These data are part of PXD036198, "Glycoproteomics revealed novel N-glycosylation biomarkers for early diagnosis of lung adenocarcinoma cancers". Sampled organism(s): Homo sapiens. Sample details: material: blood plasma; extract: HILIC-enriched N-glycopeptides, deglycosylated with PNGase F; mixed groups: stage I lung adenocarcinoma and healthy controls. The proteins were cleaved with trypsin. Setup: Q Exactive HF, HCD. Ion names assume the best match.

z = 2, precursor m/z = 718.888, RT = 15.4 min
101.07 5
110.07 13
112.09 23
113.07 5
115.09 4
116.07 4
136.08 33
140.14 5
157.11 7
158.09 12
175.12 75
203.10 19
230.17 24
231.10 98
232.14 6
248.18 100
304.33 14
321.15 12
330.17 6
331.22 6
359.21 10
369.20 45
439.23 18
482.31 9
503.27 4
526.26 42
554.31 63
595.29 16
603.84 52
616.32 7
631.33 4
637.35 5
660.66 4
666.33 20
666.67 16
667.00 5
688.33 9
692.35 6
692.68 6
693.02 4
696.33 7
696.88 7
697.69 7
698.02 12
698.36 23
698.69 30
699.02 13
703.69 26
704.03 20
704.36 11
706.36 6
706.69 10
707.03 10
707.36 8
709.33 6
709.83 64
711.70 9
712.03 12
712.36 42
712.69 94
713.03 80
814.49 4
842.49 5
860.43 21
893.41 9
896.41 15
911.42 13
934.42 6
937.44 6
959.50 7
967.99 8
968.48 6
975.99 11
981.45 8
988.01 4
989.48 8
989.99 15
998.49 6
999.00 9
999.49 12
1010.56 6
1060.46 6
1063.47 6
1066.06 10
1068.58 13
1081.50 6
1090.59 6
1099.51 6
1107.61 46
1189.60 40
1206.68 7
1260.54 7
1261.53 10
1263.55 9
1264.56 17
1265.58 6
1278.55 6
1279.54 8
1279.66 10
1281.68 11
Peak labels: y1+ (175.12) | y3+ (369.20) | whole tag (230.17) | R-NH3 immonium (112.09) | y8-H2O+ (860.43) | y5+ (595.29) | H immonium (110.07) | b8+ (1068.58) | y1-NH3+ (158.09) | y1-H2O+ (157.11) | y9-H2O+ (959.50) | b1+ (331.22) | y2+ (232.14) | b6+ (842.49) | a6+ (814.49)
Best match: [TMT6plex]-TEVPSVPEHGR - low, 55%; something else - low, 45%